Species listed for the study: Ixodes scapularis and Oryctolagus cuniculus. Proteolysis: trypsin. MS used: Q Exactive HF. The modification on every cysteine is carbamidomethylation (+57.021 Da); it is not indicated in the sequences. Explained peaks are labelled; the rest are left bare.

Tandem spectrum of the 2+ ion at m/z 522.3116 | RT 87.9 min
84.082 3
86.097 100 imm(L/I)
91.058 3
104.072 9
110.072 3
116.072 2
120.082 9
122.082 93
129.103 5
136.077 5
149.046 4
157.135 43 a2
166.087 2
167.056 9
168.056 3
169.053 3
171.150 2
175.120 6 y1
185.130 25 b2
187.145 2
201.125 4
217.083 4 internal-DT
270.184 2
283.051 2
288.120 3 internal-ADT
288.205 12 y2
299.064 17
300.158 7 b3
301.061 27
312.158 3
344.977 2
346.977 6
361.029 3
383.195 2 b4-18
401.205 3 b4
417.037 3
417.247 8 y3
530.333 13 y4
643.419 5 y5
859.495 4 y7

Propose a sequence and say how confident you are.
1. LADTLIELR - almost certain, 99%

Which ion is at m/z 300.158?
At m/z 300.158: b3, corresponding to the first 3 residues (LAD), charge 1+.

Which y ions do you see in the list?
y1, y2, y3, y4, y5 and y7.